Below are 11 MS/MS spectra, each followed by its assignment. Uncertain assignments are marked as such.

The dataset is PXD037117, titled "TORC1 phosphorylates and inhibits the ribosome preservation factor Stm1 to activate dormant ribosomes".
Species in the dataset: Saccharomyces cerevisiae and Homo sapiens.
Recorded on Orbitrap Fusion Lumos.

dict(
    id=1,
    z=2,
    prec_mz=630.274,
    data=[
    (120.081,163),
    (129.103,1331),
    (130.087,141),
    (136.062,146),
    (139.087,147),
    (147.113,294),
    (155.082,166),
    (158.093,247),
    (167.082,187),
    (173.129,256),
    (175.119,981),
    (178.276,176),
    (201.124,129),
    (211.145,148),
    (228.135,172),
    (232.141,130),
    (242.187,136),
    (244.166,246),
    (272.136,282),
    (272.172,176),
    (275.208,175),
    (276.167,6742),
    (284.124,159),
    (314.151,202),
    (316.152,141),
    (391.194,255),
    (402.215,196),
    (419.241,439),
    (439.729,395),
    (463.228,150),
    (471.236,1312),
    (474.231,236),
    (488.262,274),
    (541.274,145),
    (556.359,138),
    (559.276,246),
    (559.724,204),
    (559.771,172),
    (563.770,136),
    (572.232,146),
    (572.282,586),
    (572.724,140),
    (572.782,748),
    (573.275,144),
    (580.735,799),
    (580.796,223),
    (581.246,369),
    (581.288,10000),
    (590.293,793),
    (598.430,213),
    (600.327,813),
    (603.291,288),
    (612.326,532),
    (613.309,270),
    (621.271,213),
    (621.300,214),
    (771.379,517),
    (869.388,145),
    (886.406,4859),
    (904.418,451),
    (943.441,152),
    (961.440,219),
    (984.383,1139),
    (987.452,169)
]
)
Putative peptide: unassigned
Measured neutral mass: 1258.533 Da

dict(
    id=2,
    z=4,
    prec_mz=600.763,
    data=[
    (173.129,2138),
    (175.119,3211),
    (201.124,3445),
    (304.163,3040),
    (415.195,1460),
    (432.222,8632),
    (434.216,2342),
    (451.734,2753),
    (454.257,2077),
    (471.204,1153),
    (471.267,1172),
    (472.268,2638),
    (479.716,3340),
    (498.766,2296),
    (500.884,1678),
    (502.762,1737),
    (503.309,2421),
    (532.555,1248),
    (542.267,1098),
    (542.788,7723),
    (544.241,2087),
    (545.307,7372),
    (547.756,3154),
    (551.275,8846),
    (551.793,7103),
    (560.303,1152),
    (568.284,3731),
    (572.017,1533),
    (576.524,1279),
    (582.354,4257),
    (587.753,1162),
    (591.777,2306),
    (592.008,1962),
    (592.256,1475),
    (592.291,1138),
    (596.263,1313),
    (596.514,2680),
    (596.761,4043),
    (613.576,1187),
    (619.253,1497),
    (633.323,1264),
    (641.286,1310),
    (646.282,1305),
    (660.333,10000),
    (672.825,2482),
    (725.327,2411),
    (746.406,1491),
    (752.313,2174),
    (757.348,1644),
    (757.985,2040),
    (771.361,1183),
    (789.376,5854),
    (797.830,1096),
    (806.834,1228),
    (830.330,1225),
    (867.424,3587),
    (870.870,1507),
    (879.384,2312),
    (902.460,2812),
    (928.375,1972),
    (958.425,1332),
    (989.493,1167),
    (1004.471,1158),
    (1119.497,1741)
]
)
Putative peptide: KTDRGTDDS[+79.9663]PKDSQEDLQER - 75% or KTDRGT[+79.9663]DDSPKDSQEDLQER - 10% or KT[+79.9663]DRGTDDSPKDSQEDLQER - 10%
Positional isomers that this scan does not fully resolve.
Measured neutral mass: 2399.023 Da
Fragment ions for the leading candidate: y5 = 660.333, y3 = 432.222, y4 = 545.307, y6 = 789.376, parent-NH3 4+ isotope = 596.761, b9-H3PO4 2+ = 479.716, y1 = 175.119, y2 = 304.163, parent-NH3 4+ = 596.514, y11 2+ = 672.825, b16-H3PO4 2+ = 879.384, y19 3+ = 757.985, b16 2+ = 928.375, y9 = 1119.497, b7-NH3 = 757.348, b16 3+ = 619.253, y3-NH3 = 415.195, b9-H3PO4 = 958.425, parent-H2O 4+ = 596.263, b11 2+ = 641.286, y6-H2O = 771.361, y8 = 1004.471, b11-H3PO4 2+ = 592.291, b14-NH3 2+ = 797.830

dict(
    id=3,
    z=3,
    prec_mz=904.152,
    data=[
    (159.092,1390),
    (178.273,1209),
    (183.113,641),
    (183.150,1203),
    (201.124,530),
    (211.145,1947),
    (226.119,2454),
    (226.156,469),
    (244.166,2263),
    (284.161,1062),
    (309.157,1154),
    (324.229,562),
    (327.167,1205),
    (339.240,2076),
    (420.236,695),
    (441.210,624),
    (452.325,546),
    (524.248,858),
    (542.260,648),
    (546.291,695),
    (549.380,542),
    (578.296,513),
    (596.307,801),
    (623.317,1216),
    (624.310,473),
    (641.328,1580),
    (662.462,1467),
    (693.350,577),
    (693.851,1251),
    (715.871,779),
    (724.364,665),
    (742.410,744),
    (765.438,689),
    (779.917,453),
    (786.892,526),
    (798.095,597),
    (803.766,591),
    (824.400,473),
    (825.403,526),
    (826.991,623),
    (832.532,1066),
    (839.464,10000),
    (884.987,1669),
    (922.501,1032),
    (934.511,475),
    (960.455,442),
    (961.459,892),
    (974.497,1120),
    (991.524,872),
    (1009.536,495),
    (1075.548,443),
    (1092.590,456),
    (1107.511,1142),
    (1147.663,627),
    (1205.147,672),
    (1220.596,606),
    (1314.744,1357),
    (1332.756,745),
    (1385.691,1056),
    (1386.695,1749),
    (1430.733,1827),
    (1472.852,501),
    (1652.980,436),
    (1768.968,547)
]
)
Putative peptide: ISTPQTNTVPIKPLIST[+79.9663]PPVSSQPK - 80% or ISTPQTNTVPIKPLIS[+79.9663]TPPVSSQPK - 15%
Positional isomers that this scan does not fully resolve.
Measured neutral mass: 2709.434 Da
Fragment ions for the leading candidate: y8 = 839.464, internal PQ = 226.119, y2 = 244.166, internal PIK = 339.240, internal PI = 211.145, y13 = 1430.733, y16 2+ = 884.987, internal PQTNTV = 641.328, internal PIKPLI = 662.462, internal TPQ = 327.167, internal PI-CO = 183.150, internal TPQ-H2O = 309.157, y10 = 1107.511, b3-H2O = 284.161, y9-H3PO4 = 922.501, internal PPVSSQ = 596.307, y13 2+ = 715.871, y13-H3PO4 = 1332.756, y7 = 742.410, y8 2+ = 420.236, y5 = 546.291, y22 2+ = 1205.147, b7-H2O = 724.364, internal PQTNT = 542.260, b2-H2O = 183.113, internal PQTN = 441.210, y11 = 1220.596, y22 3+ = 803.766, internal PLI = 324.229, y16 = 1768.968, internal IKPL = 452.325, internal PIKPL = 549.380, b2 = 201.124, b14-H2O = 1472.852, y10-H3PO4 = 1009.536, y2-H2O = 226.156, y20 2+ = 1092.590, y14 2+ = 779.917

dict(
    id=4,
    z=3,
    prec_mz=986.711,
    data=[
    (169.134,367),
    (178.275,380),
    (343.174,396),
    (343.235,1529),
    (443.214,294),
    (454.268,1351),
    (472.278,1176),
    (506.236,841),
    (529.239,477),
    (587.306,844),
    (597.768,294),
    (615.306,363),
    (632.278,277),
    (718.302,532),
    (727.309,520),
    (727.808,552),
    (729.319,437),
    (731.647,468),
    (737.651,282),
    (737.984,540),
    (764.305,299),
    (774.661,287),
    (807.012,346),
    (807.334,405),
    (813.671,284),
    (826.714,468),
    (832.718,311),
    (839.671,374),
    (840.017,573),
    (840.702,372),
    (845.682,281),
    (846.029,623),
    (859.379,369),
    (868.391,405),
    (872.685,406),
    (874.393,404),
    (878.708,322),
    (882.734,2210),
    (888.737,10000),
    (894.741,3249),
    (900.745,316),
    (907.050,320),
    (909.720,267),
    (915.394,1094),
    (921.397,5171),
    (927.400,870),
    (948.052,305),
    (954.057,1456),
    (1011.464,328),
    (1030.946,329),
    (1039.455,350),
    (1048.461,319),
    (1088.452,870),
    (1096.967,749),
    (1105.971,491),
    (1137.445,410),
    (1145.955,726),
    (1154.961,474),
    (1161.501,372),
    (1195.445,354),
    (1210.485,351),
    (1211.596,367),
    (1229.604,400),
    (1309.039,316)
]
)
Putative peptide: no reliable match
Measured neutral mass: 2957.111 Da

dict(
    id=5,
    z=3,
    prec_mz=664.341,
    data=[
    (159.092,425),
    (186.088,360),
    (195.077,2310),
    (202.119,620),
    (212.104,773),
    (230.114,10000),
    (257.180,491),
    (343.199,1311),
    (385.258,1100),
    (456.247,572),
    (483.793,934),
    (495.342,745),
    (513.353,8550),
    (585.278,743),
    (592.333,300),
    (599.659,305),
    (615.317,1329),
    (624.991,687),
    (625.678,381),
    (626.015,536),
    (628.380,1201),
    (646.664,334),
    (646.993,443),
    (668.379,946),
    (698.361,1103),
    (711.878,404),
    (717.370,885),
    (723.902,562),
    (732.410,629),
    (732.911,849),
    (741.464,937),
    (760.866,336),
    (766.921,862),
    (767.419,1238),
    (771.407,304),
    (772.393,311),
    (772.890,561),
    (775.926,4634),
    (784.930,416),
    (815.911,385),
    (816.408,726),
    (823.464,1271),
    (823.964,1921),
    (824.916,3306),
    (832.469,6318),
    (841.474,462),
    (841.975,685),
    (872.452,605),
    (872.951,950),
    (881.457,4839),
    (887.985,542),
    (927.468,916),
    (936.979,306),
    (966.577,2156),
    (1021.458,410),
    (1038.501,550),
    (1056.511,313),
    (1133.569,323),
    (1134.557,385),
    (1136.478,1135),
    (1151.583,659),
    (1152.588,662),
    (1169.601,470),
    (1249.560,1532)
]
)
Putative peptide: TQLSQGRSS[+79.9663]PQLDPLRK - 85% or TQLSQGRS[+79.9663]SPQLDPLRK - 10%
Positional isomers that this scan does not fully resolve.
Modified residues: phosphorylation on S9; Chemical formula: C80H140N27O30P; Cleavages seen: 10 of 16; Measured neutral mass: 1990.001 Da
Fragment ions for the leading candidate: b2 = 230.114, y4 = 513.353, y15-H3PO4 2+ = 832.469, y15 2+ = 881.457, y14-H3PO4 2+ = 775.926, y14 2+ = 824.916, y8 = 966.577, b6 = 615.317, b3 = 343.199, y5 = 628.380, y15-NH3 2+ = 872.951, y12-H3PO4 2+ = 668.379, y6 = 741.464, y8 2+ = 483.793, b9-H3PO4 = 927.468, y12 2+ = 717.370, y13-H3PO4 2+ isotope = 732.911, b2-H2O = 212.104, y4-H2O = 495.342, y14-NH3 2+ = 816.408, b11-H3PO4 = 1152.588, y13-H3PO4 2+ = 732.410, a2 = 202.119, y15-H2O 2+ = 872.452, y13-NH3 2+ = 772.890, y4 2+ = 257.180, y14-H2O 2+ = 815.911, y9 isotope = 1134.557, internal QG = 186.088, y9 = 1133.569, y13-H2O 2+ = 772.393, y16-NH3 2+ = 936.979, b7 = 771.407

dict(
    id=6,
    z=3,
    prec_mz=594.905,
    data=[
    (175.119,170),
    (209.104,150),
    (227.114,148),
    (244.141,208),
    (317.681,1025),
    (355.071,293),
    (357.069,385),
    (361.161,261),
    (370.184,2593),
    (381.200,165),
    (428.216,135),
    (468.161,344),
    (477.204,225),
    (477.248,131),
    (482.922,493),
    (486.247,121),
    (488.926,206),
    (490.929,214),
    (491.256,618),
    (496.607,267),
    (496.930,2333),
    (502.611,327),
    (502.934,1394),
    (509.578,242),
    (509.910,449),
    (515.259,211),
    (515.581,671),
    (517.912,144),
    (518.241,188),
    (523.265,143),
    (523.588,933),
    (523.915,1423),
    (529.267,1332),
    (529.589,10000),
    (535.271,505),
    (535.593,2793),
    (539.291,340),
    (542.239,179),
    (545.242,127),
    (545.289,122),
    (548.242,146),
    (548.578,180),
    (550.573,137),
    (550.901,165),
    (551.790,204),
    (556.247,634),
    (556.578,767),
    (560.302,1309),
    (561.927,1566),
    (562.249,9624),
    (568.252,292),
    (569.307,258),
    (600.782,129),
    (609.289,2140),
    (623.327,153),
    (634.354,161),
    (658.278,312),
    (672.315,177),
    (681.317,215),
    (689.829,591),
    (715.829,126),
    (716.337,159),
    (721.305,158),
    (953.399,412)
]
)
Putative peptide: SRGS[+79.9663]PRYS[+79.9663]PRHS[+79.9663]R - 85% or S[+79.9663]RGSPRYS[+79.9663]PRHS[+79.9663]R - 10%
Positional isomers that this scan does not fully resolve.
Modified residues: phosphorylation on S4, phosphorylation on S8 and phosphorylation on S12; Chemical formula: C63H106N27O28P3; Cleavages seen: 4 of 12; Measured neutral mass: 1781.693 Da
Fragment ions for the leading candidate: parent-H3PO4 3+ = 562.249, b4-H3PO4 = 370.184, y9-H3PO4 2+ = 609.289, y5-H3PO4 2+ = 317.681, b8-H3PO4 = 953.399, b4 = 468.161, y9 2+ = 658.278, b6 2+ = 361.161, b8-H3PO4 2+ = 477.204, b2 = 244.141, b11-H3PO4 2+ = 672.315, y1 = 175.119, y3-H3PO4 = 381.200, y5-H3PO4 = 634.354, b2-NH3 = 227.114

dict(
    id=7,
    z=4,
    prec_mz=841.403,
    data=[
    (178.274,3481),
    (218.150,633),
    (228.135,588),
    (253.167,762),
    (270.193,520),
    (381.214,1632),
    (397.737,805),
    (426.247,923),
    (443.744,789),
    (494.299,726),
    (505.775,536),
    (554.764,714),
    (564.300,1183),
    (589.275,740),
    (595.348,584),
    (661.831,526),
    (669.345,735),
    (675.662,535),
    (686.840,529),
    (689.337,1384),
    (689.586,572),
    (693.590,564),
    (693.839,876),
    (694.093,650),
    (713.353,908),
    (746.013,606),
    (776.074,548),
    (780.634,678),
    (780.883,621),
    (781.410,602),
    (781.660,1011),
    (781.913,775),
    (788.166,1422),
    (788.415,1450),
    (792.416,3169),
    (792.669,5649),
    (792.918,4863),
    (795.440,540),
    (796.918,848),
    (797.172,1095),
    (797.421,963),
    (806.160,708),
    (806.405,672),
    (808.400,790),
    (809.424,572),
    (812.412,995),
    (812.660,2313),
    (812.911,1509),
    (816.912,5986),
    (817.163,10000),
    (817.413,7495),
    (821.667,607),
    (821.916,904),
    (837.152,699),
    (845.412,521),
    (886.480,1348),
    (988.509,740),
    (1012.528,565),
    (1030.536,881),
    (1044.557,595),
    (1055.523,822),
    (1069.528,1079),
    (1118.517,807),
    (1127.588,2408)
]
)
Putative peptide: no peptide assigned
Measured neutral mass: 3361.583 Da

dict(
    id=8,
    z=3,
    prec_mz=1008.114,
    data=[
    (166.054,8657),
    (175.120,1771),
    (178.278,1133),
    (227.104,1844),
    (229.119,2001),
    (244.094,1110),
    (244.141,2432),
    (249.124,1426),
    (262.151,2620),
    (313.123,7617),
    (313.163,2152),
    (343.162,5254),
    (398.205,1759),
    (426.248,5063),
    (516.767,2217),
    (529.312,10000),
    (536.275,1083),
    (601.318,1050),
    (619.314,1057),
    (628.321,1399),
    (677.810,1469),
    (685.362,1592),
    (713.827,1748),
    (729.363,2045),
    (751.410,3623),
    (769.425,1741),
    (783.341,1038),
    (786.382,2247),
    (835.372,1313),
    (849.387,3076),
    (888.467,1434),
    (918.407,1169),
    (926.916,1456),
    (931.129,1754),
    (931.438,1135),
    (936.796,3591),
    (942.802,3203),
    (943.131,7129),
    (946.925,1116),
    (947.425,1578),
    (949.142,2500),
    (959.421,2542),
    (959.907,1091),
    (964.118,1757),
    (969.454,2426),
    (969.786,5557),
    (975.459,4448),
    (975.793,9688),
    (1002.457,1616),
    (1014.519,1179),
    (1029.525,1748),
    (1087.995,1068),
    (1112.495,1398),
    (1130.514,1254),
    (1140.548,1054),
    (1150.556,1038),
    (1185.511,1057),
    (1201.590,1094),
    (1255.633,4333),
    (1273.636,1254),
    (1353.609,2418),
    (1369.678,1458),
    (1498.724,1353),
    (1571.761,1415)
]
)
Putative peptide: RSS[+79.9663]LPLDHGSPAQENPESEKSS[+79.9663]PAVSR - 55% or RSS[+79.9663]LPLDHGSPAQENPESEKS[+79.9663]SPAVSR - 25% or RS[+79.9663]SLPLDHGSPAQENPESEKSS[+79.9663]PAVSR - 15% or RS[+79.9663]SLPLDHGSPAQENPESEKS[+79.9663]SPAVSR - 5%
Positional isomers that this scan does not fully resolve.
Measured neutral mass: 3021.320 Da
Fragment ions for the leading candidate: y5 = 529.312, parent-H3PO4 3+ isotope = 975.793, b4-H3PO4 = 426.248, parent-H3PO4 3+ = 975.459, y12-H3PO4 = 1255.633, b7-H3PO4 = 751.410, b7 = 849.387, y2 = 262.151, b2 = 244.141, y12 = 1353.609, b15-H3PO4 2+ = 786.382, b10-H3PO4 2+ = 516.767, b3-H3PO4 = 313.163, b14-H3PO4 2+ = 729.363, internal LD = 229.119, internal PE = 227.104, y1 = 175.120, b13 2+ = 713.827, y7-H3PO4 = 685.362, y17 2+ isotope = 947.425, y13-H3PO4 = 1369.678, b8-H3PO4 = 888.467, b15-H3PO4 = 1571.761, y12-H3PO4 2+ = 628.321, b10-H2O = 1112.495, y14-H3PO4 = 1498.724, b15 2+ = 835.372, y17 2+ = 946.925, internal EN = 244.094, y7 = 783.341

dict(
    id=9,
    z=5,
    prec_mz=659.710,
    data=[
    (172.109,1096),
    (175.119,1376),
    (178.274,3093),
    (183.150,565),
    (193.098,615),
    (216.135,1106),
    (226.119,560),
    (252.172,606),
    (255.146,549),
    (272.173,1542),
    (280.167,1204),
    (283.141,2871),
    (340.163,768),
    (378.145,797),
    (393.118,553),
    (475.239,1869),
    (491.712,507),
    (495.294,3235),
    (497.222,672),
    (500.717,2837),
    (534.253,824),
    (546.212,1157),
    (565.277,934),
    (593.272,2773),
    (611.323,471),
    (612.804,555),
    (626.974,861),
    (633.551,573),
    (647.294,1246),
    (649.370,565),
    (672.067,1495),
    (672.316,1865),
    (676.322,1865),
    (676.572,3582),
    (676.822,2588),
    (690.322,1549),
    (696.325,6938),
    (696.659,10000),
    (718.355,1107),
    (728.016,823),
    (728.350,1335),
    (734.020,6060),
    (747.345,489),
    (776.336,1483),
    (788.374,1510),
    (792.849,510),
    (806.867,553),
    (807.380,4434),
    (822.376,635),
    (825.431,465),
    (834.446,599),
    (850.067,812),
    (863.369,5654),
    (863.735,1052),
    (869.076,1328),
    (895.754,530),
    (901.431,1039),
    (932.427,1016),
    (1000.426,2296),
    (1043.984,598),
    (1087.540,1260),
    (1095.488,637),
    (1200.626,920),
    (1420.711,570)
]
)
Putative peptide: SKS[+79.9663]PIPGQGYLGTERPSSVSSVHSEGDYHR - 95%
Modified residues: phosphorylation on S3; Chemical formula: C137H213N42O51P; Cleavages seen: 15 of 29; Measured neutral mass: 3293.514 Da
Fragment ions: y19 3+ isotope = 696.659, y19 3+ = 696.325, y20 3+ = 734.020, y7 = 863.369, y22 3+ = 807.380, b5-H3PO4 = 495.294, internal PGQ = 283.141, y8 2+ = 500.717, b5 = 593.272, y8 = 1000.426, y3 = 475.239, b6-H2O = 672.316, b6 = 690.322, y21 3+ = 788.374, y6 = 776.336, y1 = 175.119, y24 3+ = 869.076, y5 = 647.294, b2 = 216.135, y25 3+ = 901.431, b9 = 932.427, a5 = 565.277, y23 3+ = 850.067, internal S[+79.9663]PI = 378.145, internal PGQG = 340.163, b10 = 1095.488, y15 2+ = 822.376, b9-H3PO4 = 834.446, y19 2+ = 1043.984, b7-H3PO4 = 649.370, y8-H2O 2+ = 491.712, b7 = 747.345

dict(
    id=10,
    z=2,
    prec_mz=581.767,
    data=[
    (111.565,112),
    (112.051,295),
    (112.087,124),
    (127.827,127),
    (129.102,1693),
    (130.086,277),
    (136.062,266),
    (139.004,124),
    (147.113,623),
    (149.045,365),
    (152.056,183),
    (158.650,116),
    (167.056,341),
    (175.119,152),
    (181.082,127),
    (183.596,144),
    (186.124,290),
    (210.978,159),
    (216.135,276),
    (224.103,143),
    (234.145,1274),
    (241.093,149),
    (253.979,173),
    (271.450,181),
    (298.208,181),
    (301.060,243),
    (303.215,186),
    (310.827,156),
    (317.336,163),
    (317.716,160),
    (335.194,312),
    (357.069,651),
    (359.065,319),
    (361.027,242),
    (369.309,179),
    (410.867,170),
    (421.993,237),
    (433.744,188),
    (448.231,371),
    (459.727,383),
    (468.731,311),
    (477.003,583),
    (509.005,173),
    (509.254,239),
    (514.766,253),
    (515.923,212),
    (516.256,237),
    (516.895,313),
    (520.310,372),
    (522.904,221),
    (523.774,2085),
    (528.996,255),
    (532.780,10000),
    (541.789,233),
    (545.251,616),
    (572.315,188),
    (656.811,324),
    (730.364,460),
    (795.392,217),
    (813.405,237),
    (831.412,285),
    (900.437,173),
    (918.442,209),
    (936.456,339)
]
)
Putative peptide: no peptide assigned
Measured neutral mass: 1161.519 Da

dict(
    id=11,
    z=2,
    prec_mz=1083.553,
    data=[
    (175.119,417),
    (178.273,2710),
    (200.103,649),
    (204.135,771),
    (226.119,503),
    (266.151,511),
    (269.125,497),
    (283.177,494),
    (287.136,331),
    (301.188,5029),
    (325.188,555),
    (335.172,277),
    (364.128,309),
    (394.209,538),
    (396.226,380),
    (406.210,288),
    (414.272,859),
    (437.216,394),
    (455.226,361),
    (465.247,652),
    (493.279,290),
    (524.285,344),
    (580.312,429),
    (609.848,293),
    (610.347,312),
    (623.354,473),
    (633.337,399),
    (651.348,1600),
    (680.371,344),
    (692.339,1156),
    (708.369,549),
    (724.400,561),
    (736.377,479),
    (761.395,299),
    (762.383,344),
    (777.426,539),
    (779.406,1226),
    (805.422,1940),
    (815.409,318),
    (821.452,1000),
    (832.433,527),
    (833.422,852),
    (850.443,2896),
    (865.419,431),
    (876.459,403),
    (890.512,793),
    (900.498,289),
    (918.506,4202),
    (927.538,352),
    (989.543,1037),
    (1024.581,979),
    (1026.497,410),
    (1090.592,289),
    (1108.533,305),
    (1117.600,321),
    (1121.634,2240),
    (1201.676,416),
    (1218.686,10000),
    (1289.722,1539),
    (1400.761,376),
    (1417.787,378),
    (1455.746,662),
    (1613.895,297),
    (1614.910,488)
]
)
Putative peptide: AQSVS[+79.9663]PVQAPPPGGSAQLLPGK - 95%
Modified residues: phosphorylation on S5; Chemical formula: C92H153N26O32P; Cleavages seen: 11 of 21; Measured neutral mass: 2165.091 Da
Fragment ions: y13 = 1218.686, y3 = 301.188, b9-H3PO4 = 850.443, y12 = 1121.634, b7-H3PO4 = 651.348, y14 = 1289.722, b8-H3PO4 = 779.406, y11 = 1024.581, y4 = 414.272, y2 = 204.135, b2 = 200.103, internal PVQ = 325.188, internal QAPP = 394.209, internal APP = 266.151, b3-H2O = 269.125, y3-H2O = 283.177, y17 isotope = 1614.910, internal PVQA = 396.226, y15 = 1417.787, y15-NH3 = 1400.761, b5-H3PO4 = 455.226, b3 = 287.136, y13 2+ isotope = 610.347, internal VS[+79.9663]P = 364.128, y17 = 1613.895, y13 2+ = 609.848, internal PVQAP = 493.279, internal PPPGG = 406.210